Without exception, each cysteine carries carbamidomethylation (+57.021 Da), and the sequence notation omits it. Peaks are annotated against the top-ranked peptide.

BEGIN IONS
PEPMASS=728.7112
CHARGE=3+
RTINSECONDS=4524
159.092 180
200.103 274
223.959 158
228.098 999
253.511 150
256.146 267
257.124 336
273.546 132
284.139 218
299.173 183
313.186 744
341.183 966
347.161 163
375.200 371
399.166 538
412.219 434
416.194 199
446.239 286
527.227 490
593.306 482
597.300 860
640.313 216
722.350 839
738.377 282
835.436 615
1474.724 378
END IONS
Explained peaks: 375.200 -> y3 | 446.239 -> y4 | 593.306 -> y5 | 722.350 -> y6 | 835.436 -> y7 | 1474.724 -> y12 | 228.098 -> b2 | 341.183 -> b3 | 412.219 -> b4 | 597.300 -> b6 | 200.103 -> a2 | 313.186 -> a3 | 256.146 -> int(PW-CO) | 257.124 -> int(AQG) | 284.139 -> int(PW) | 299.173 -> int(NIA) | 399.166 -> int(PWD) | 527.227 -> int(PWDQ) | 640.313 -> int(PWDQL) | 159.092 -> Imm-W
Call: [+42.0106]-ANIAQGIPWDQLIEFANNK [near certain]
Monoisotopic mass: 2183.1011 Da
Explained intensity: 90%
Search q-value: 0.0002
Neutral mass: 2183.112 Da
Order not shown by the fragments: A1-N2, Q5-G6, P8-L12, N17-K19

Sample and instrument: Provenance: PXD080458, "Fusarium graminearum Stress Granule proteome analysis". The sample was obtained from Fusarium graminearum. Protein cleavage by trypsin. Acquired on Q Exactive.